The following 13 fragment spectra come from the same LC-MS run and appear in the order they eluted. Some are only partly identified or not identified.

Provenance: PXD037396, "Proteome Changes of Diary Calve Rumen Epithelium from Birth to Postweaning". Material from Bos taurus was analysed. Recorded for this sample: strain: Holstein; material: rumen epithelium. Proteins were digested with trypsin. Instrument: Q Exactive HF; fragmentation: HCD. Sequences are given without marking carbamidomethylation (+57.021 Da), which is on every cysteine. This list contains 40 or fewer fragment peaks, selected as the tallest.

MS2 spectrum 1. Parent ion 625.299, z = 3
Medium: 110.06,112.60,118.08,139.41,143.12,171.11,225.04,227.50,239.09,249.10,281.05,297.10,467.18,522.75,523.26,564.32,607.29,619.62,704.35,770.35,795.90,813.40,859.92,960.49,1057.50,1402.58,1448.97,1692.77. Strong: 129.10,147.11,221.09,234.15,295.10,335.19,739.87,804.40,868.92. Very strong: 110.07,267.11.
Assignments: 147.11 -> y1, 234.15 -> y2, 335.19 -> y3, 704.35 -> y13++, 739.87 -> y14++, 804.40 -> y15++, 868.92 -> y16++, 267.11 -> b2, 467.18 -> b4, 607.29 -> b11++, 770.35 -> b14++, 129.10 -> y1-H2O, 859.92 -> y16-H2O++, 249.10 -> b2-H2O, 619.62 -> p-NH3+++, 110.07 -> imm. H
Rank 1: HEEAPGHRPTTNPN(deam)TSK (prob. 0.90) / HEEAPGHRPTTN(deam)PNTSK (prob. 0.05)
Elemental formula: C77H120N26O29
Share of listed intensity explained: 59%
Protein's organism: Bos taurus
Neutral mass: 1872.875 Da

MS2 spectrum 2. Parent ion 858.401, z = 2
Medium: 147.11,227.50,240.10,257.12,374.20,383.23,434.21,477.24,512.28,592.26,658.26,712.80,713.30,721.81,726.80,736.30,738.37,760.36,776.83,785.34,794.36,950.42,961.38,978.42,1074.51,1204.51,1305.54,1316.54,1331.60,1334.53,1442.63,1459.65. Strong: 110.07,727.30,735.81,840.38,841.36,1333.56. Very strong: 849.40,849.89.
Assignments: 147.11 -> y1, 383.23 -> y3, 512.28 -> y4, 760.36 -> y6, 1074.51 -> y9, 1331.60 -> y11, 1459.65 -> y12, 794.36 -> y13++, 257.12 -> b2, 1204.51 -> b10, 1333.56 -> b11, 735.81 -> b12++, 785.34 -> b13++, 1442.63 -> y12-NH3, 721.81 -> y12-NH3++, 240.10 -> b2-NH3, 1316.54 -> b11-NH3, 726.80 -> b12-H2O++, 727.30 -> b12-NH3++, 776.83 -> b13-NH3++, 849.40 -> p-H2O++, 849.89 -> p-NH3++, 110.07 -> imm. H
Rank 1: QQQQESQVPEEHVK with a sodium ion in place of a proton (+21.982 Da); the site is not settled (prob. 0.90)
Protein's organism: Bos taurus
Neutral mass: 1714.787 Da

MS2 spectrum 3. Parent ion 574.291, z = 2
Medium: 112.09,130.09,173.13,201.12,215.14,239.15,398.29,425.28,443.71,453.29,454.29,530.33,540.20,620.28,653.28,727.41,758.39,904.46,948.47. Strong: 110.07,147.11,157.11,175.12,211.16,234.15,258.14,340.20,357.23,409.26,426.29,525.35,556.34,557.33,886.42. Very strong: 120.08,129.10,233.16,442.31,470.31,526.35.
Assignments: 147.11 -> y1, 234.15 -> y2, 886.42 -> y7, 443.71 -> y7++, 129.10 -> y1-H2O, 130.09 -> y1-NH3, 233.16 -> a2, 540.20 -> int. CQNH, 110.07 -> imm. H, 120.08 -> imm. F
Rank 1: FLCQNHISK picked at isotope +1 (prob. 0.55) / another sequence or form (prob. 0.45)
Neutral mass: 1146.567 Da (M+1 peak)

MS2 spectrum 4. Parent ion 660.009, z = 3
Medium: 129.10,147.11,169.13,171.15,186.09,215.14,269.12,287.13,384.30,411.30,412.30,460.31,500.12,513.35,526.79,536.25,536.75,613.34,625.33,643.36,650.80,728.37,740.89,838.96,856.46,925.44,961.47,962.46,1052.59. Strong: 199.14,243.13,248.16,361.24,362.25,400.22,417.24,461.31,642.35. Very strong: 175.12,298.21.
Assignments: 175.12 -> y1, 613.34 -> y5, 728.37 -> y6, 856.46 -> y7, 1052.59 -> y9, 526.79 -> y9++, 740.89 -> y13++, 838.96 -> y15++, 186.09 -> b2, 625.33 -> b6, 925.44 -> b9
Rank 1: GQDPVKGQDPVKDQNPVR picked at isotope +1 (prob. 0.99)
Elemental formula: C83H137N27O29
Share of listed intensity explained: 28%
Protein's organism: Bos taurus
Neutral mass: 1977.005 Da (M+1 peak)

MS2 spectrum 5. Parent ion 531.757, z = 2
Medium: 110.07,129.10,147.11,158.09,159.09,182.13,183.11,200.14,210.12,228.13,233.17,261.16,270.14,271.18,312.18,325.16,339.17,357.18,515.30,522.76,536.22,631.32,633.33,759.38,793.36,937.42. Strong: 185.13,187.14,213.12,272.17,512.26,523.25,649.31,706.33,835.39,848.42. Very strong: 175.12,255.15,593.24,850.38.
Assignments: 175.12 -> y1, 536.22 -> y5, 593.24 -> y6, 706.33 -> y7, 793.36 -> y8, 850.38 -> y9, 937.42 -> y10, 213.12 -> b2, 270.14 -> b3, 357.18 -> b4, 158.09 -> y1-NH3, 339.17 -> b4-H2O, 185.13 -> a2, 228.13 -> int. LGG
Rank 1: (+26)-VSGSLGGGSCR (prob. 0.85) / another sequence or form (prob. 0.15)
Share of listed intensity explained: 46%
Neutral mass: 1061.499 Da

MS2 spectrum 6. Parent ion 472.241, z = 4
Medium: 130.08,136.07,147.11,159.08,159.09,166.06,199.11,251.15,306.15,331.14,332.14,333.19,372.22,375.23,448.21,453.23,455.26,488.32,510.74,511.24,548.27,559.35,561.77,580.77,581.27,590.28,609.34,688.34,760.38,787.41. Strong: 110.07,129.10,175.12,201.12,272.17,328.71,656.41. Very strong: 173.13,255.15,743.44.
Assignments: 147.11 -> y1, 688.34 -> b6, 787.41 -> b7, 548.27 -> b10++, 129.10 -> y1-H2O, 130.08 -> y1-NH3, 110.07 -> imm. H, 136.07 -> imm. Y
Rank 1: ERPAYAVHGNMLHYVK picked at isotope +1 (prob. 0.15) / ERPAYAVHGN(deam)MLHYVK (prob. 0.10) / another sequence or form (prob. 0.75)
Neutral mass: 1884.935 Da (M+1 peak)

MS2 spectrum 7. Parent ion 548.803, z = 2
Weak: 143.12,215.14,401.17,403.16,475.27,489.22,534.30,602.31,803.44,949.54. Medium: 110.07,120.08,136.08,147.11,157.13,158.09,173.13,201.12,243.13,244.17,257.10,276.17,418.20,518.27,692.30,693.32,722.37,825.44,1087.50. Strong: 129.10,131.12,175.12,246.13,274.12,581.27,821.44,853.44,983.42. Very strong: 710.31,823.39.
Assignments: 147.11 -> y1, 244.17 -> y2, 722.37 -> y6, 821.44 -> y7, 949.54 -> y8, 475.27 -> y8++, 276.17 -> b2, 853.44 -> b7, 129.10 -> y1-H2O, 120.08 -> imm. F
Rank 1: FKVEVVEPK with a sodium ion in place of a proton (+21.982 Da) (unlocalised) (prob. 0.90)
Protein's organism: Bos taurus
Neutral mass: 1095.591 Da

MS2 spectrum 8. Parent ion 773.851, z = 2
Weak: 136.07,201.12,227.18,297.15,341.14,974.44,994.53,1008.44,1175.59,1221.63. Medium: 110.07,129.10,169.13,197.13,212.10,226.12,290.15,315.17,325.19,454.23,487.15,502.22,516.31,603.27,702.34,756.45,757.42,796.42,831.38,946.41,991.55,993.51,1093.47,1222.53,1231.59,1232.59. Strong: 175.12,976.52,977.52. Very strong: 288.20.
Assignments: 175.12 -> y1, 290.15 -> y2, 502.22 -> y4, 603.27 -> y5, 702.34 -> y6, 831.38 -> y7, 946.41 -> y8, 1093.47 -> y9, 1222.53 -> y10, 197.13 -> b2, 325.19 -> b3, 454.23 -> b4, 169.13 -> a2
Rank 1: (+26)-LGQEFDEVTPDDR (prob. 0.85) / another sequence or form (prob. 0.15)
Share of listed intensity explained: 36%
Protein's organism: Bos taurus
Neutral mass: 1545.687 Da

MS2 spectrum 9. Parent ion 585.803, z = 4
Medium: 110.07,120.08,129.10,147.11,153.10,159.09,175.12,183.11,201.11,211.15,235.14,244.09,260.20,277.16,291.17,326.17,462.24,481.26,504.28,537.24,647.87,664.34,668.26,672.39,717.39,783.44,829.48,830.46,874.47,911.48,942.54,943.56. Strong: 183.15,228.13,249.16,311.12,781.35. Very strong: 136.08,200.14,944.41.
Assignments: 147.11 -> y1, 504.28 -> y4, 874.47 -> y8, 647.87 -> y12++, 783.44 -> y15++, 129.10 -> y1-H2O, 326.17 -> b3-NH3, 110.07 -> imm. H
Rank 1: QTISNACGTIGLIHAIAN(deam)NKDK (prob. 0.50) / another sequence or form (prob. 0.50)
Neutral mass: 2339.183 Da

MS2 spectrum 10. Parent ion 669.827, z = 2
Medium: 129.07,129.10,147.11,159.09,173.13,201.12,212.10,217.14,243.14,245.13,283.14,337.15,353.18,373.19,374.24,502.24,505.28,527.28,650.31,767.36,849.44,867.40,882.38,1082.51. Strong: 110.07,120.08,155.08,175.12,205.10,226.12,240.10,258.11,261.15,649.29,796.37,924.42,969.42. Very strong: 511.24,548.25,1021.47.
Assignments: 147.11 -> y1, 548.25 -> y5, 649.29 -> y6, 867.40 -> y8, 924.42 -> y9, 1021.47 -> y10, 511.24 -> y10++, 205.10 -> b2, 129.10 -> y1-H2O, 502.24 -> y10-H2O++, 129.07 -> int. GA, 155.08 -> int. PG, 226.12 -> int. PGA, 373.19 -> int. PGAF, 120.08 -> imm. F
Rank 1: FGLPGAFTPGCSK (prob. 0.99)
Elemental formula: C61H91N15O17S
Share of listed intensity explained: 57%
Protein's organism: Bos taurus
Neutral mass: 1337.639 Da
Peptide ends: one end was not made by the enzyme

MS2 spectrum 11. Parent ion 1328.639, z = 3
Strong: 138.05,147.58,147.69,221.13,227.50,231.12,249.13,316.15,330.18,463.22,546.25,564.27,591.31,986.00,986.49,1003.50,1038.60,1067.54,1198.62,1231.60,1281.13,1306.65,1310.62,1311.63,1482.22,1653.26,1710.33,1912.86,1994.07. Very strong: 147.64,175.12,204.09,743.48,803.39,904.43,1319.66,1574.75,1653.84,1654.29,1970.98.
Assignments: 591.31 -> y5, 803.39 -> y7, 904.43 -> y8, 1003.50 -> y9, 986.49 -> y18++, 1231.60 -> y22++, 1281.13 -> y23++, 1482.22 -> y27++, 1574.75 -> y29++, 1710.33 -> y32++, 249.13 -> b2, 463.22 -> b4, 564.27 -> b5, 231.12 -> b2-H2O, 330.18 -> b3-H2O, 546.25 -> b5-H2O, 221.13 -> a2
Rank 1: FTVDTISAGQGDVMVFVEDPEGN(deam)KEEALVTPDSDKNK picked at isotope +1 (prob. 0.65) / FTVDTISAGQGDVMVFVEDPEGNKEEALVTPDSDKNK picked at isotope +2 (prob. 0.20)
Protein's organism: Bos taurus
Neutral mass: 3982.895 Da (M+1 peak)

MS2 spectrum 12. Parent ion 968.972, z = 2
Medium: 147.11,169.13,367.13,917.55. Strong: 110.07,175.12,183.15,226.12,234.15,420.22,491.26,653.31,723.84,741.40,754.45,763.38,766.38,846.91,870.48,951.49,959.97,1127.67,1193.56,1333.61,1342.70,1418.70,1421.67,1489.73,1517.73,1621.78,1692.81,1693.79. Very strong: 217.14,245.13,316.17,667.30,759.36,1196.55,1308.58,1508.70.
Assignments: 147.11 -> y1, 234.15 -> y2, 420.22 -> y3, 491.26 -> y4, 741.40 -> y6, 1308.58 -> y11, 1421.67 -> y12, 1508.70 -> y13, 1621.78 -> y14, 1692.81 -> y15, 846.91 -> y15++, 245.13 -> b2, 316.17 -> b3, 766.38 -> b7, 1196.55 -> b11, 1333.61 -> b12, 667.30 -> b12++, 723.84 -> b13++, 1517.73 -> b14, 759.36 -> b14++, 217.14 -> a2, 1489.73 -> a14, 959.97 -> p-H2O++, 110.07 -> imm. H
Rank 1: MIALSIDSVEDHLAWSK, carrying a sodium ion in place of a proton (+21.982 Da) at an undetermined site (prob. 0.90)
Neutral mass: 1935.929 Da

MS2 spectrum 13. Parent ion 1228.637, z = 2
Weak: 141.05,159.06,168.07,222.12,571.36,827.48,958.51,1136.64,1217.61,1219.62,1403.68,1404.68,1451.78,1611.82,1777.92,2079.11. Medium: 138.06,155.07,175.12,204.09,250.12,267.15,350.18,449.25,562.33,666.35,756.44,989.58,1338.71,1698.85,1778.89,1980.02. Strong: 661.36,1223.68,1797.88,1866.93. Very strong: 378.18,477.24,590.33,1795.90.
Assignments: 175.12 -> y1, 1611.82 -> y14, 1698.85 -> y15, 756.44 -> b7
Rank 1: NLQVSLTSKQQSLETAM(ox)SFVAR picked at isotope +2 (prob. 0.55) / NIKHSGNITFDEIVNIARQMR (prob. 0.15) / another sequence or form (prob. 0.30)
Neutral mass: 2455.259 Da (M+2 peak)